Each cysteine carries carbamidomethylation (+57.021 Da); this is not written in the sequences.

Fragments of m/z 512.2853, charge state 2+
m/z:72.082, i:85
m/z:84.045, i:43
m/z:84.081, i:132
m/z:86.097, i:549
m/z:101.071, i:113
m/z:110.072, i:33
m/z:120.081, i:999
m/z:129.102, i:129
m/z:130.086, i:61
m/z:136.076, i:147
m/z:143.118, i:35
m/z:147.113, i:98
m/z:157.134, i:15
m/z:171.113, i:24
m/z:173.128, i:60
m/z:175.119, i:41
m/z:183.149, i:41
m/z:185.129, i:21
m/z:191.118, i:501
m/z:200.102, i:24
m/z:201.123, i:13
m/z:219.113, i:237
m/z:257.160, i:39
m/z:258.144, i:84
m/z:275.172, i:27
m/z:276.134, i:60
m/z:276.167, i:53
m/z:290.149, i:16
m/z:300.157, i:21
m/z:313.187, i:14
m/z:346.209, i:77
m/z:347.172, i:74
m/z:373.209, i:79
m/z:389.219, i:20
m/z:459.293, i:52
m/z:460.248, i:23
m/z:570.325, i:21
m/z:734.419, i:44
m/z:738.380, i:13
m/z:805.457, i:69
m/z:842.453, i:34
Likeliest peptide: AFAFQLAQK
Match confidence: secure
PTMs: none | Molecular formula: C49H74N12O12 | Bonds covered: 6 of 8 | Observed mass: 1022.556 Da
Marked peaks: y1 at 147.113; y2 at 275.172; y3 at 346.209; y4 at 459.293; y6 at 734.419; y7 at 805.457; b2 at 219.113; b3 at 290.149; y1-H2O at 129.102; y1-NH3 at 130.086; y2-H2O at 257.160; y2-NH3 at 258.144; y5-NH3 at 570.325; a2 at 191.118; internal LA-CO at 157.134; internal LA at 185.129; internal AQ at 200.102; internal FQ at 276.134; internal QLA at 313.187; internal AFQ at 347.172; internal FQL at 389.219; immonium Q-NH3 at 84.045; immonium K-NH3 at 84.081; immonium L/I at 86.097; immonium Q at 101.071; immonium F at 120.081

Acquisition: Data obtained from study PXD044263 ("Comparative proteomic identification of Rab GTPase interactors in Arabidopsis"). Taxon: Arabidopsis thaliana. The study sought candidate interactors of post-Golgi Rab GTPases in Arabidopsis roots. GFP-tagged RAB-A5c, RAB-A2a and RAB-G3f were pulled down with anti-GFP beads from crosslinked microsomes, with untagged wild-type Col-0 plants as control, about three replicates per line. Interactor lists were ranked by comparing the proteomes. Recorded for this sample: strain: Col-0; material: roots; treatment: naphthyl acetic acid; dose: 5 µM; time: 3 days after treatment (17 days growth); medium: 0.3x Murashige and Skoog, 1% sucrose, liquid; extract: anti-GFP co-immunoprecipitation of crosslinked microsomes. Digestion enzyme: trypsin. Mass spectrometer: Q Exactive.